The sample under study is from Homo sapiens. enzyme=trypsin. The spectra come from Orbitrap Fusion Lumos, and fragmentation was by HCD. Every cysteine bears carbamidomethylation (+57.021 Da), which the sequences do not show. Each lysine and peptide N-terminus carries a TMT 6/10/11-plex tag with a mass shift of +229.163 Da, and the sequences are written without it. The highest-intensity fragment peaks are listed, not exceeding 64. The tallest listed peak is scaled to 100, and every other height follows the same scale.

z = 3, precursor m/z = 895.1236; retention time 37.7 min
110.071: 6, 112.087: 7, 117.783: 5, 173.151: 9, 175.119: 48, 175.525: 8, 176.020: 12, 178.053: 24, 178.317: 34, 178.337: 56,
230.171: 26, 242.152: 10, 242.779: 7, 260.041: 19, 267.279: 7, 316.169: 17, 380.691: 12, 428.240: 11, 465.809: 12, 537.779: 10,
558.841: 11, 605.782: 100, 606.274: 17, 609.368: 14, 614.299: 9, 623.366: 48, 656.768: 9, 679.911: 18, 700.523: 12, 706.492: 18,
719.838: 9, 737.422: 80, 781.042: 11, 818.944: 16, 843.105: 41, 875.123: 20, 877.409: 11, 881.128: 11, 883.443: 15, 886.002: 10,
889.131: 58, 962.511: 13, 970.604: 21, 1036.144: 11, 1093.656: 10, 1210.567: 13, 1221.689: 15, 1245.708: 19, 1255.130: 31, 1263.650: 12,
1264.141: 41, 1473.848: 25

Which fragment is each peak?
y10²⁺ (605.782); b9²⁺ (737.422); p-H2O³⁺ (889.131); y1 (175.119); b7²⁺ (623.366); b18²⁺ (1255.130); tag ion (230.171); b9 (1473.848); b7 (1245.708); b8²⁺ (679.911); y5²⁺ (316.169); b10²⁺ (818.944); b13²⁺ (962.511); y10 (1210.567); b2 (700.523); y6²⁺ (380.691); b4²⁺ (465.809); y3-NH3 (428.240); b6²⁺ (558.841); y15²⁺ (877.409); y12²⁺ (719.838); y5-NH3 (614.299); R-NH3 immonium (112.087)

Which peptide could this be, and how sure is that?
LKTEEGEIDYSAEEGENRR (99%)